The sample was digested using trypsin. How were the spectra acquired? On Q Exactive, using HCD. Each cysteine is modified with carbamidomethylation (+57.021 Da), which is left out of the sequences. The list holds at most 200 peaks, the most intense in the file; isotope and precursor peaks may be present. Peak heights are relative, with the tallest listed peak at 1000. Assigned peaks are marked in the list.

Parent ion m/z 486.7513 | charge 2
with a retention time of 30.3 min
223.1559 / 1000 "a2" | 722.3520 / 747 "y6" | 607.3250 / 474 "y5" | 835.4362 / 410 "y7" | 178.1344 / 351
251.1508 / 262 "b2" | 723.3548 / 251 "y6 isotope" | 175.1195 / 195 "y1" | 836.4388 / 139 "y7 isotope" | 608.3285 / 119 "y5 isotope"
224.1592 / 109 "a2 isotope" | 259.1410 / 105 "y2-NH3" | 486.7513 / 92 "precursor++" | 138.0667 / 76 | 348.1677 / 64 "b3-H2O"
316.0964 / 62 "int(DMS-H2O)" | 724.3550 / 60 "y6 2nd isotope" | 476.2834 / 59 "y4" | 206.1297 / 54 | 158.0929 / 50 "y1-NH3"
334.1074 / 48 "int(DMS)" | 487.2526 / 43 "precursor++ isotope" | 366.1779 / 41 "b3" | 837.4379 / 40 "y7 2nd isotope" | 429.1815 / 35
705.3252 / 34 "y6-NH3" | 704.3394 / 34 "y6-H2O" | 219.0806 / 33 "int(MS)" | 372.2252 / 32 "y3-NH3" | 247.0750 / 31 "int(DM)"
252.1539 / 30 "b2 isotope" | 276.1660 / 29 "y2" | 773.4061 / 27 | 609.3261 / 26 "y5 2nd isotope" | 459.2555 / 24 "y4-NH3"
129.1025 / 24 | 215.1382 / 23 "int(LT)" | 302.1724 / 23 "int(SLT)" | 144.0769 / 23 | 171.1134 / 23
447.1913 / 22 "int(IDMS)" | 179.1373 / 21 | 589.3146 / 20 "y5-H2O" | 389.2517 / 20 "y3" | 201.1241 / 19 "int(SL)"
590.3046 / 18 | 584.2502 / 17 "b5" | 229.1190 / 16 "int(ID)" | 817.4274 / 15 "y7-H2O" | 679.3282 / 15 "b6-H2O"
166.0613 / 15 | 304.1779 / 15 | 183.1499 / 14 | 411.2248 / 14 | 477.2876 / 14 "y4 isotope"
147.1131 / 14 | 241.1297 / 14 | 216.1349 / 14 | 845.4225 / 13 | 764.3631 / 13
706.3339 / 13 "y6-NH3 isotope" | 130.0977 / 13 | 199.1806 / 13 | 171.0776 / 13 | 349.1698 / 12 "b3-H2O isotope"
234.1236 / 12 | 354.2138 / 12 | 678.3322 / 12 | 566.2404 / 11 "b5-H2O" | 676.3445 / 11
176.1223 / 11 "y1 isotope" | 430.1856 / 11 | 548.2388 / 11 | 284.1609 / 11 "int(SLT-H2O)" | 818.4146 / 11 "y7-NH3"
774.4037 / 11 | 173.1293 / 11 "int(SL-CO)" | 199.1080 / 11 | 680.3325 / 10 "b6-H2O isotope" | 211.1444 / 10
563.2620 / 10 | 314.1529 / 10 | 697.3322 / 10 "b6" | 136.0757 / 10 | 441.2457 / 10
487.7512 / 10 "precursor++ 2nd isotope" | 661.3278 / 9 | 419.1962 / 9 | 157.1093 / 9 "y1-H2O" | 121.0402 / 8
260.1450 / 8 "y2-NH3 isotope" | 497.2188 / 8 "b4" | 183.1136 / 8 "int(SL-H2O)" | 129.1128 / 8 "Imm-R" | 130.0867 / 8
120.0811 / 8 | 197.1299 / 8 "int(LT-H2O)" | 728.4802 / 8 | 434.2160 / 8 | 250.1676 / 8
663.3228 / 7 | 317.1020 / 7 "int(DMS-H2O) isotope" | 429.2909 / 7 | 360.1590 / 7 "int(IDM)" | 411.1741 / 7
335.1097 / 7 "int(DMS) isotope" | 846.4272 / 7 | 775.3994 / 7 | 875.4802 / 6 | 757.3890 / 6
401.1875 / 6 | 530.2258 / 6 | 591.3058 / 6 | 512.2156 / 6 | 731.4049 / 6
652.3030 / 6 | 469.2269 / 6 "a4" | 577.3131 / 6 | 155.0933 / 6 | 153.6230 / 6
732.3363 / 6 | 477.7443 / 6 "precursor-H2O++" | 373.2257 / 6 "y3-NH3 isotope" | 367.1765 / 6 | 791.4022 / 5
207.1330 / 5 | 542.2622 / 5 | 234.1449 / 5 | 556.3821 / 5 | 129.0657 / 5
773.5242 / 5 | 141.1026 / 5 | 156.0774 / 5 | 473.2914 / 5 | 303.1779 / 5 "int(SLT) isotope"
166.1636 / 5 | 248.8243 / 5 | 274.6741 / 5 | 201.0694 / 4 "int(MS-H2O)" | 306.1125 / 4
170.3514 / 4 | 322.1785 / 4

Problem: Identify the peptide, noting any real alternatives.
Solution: HIDMSLTR (very high)

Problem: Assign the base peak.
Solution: m/z: 223.1559 | Ion: a2 | Description: the first 2 residues (HI), charge 1+, minus CO

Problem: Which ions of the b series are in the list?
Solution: b2, b3, b4, b5 and b6.

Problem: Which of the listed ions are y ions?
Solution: y1, y2, y3, y4, y5, y6 and y7.

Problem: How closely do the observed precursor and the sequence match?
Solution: Calculated m/z 486.7502 implies an error of +2.3 ppm.